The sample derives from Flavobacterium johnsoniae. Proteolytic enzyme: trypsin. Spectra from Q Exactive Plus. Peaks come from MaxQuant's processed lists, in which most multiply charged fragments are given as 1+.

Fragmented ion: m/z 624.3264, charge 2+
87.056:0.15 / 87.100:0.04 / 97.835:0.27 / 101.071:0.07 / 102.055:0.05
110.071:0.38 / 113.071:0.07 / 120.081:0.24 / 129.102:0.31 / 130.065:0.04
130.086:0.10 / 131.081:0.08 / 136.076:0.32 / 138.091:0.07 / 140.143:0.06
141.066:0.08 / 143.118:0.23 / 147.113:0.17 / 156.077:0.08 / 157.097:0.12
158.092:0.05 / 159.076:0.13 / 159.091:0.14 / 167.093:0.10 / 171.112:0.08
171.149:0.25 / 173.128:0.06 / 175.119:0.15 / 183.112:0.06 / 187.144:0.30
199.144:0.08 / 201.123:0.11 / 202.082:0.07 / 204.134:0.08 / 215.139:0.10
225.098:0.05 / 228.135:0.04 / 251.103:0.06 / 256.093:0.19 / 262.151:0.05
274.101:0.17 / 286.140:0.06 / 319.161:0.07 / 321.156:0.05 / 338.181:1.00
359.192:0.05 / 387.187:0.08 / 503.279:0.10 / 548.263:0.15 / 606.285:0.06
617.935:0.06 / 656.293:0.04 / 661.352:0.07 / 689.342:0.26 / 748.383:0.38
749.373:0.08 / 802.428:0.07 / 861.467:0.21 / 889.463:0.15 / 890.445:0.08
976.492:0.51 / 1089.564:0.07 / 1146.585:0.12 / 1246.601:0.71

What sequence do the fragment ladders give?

Precursor at m/z 624.3264 and 2+, hence neutral mass 1246.638 Da.

y ladder, starting at 19.018 for water plus a proton, read from the C-terminus:
y1 147.113: +128.095 = K
y2 204.134: +57.021 = G
y3 319.161: +115.027 = D
y5 548.263: +229.102 = a gap that could be Q + T
y6 661.352: +113.089 = L/I
y7 748.383: +87.031 = S
y8 861.467: +113.084 = L/I
From the end of the y ladder to the whole peptide (MH+): 386.18 = a gap, left open

b ions read from the N-terminal end; the starting point is a proton (1.007):
b2 159.076: +158.069 = a gap that could be A + S, or G + T
b3 274.101: +115.025 = D
b4 387.187: +113.086 = L/I

These steps get as far as <gap 158.069>DLLSL<gap 229.102>DGK, leaving the gaps open. Each L may be isoleucine.

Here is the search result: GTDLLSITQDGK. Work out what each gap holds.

158.069 Da is GT, whose residues add up to 158.069.
229.102 Da is TQ, whose residues add up to 229.106.
Peptide mass: 1246.640 Da (calculated).

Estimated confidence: 99%
Annotation: {"immonium Q": 101.071, "y1-H2O": 129.102, "y1-NH3": 130.086, "a2": 131.081, "b2-H2O": 141.066, "y1": 147.113, "b2": 159.076, "y2": 204.134, "b3-H2O": 256.093, "b3": 274.101, "y3": 319.161, "a4": 359.192, "b4": 387.187, "y5": 548.263, "y6": 661.352, "y7": 748.383, "y8": 861.467}